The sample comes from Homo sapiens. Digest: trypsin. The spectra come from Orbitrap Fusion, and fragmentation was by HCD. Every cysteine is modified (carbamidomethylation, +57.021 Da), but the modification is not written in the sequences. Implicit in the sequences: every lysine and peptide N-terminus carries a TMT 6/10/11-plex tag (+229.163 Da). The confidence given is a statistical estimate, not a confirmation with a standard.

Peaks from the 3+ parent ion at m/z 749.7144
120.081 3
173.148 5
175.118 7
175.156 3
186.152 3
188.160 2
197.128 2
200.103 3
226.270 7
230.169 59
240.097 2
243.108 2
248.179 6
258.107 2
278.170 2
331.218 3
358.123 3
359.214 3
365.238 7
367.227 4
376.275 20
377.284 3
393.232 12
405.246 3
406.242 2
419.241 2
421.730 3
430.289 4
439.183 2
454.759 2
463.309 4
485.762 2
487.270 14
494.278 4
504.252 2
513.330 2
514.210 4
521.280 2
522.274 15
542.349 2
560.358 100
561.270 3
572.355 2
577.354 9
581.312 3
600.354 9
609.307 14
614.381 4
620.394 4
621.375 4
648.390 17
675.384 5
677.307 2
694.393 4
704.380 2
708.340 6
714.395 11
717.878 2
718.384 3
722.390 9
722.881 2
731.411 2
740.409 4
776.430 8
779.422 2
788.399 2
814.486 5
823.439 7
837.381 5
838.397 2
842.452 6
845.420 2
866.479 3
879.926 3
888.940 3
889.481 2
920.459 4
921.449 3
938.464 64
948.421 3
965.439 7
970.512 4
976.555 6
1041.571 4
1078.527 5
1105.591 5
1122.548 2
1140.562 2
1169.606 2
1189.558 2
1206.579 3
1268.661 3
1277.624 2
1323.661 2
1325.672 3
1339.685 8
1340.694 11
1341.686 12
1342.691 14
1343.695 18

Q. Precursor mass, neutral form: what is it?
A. M = (m/z − 1.00728) × 3 = 2246.121 Da.

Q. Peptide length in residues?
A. Residue count: 17.

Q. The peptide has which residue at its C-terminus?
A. Arginine [R].

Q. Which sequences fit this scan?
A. EQINQQAQLQEFGQSNR [confident]

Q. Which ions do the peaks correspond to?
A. 230.169: whole tag | 487.270: b2 | 714.395: b4 | 600.354: b3 | 175.118: y1 | 965.439: y8 | 708.340: y6 | 842.452: b5 | 1078.527: y9 | 837.381: y7 | 970.512: b6 | 561.270: y5 | 331.218: a1 | 948.421: y8-17 | 1206.579: y10 | 120.081: imm F | 359.214: b1 | 1277.624: y11 | 1189.558: y10-17 | 572.355: a3 | 1169.606: b8 | 504.252: y4

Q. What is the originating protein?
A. Ubiquitin carboxyl-terminal hydrolase 34 (USP34, Q70CQ2), residues 1251 to 1267.

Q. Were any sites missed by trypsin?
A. There are none.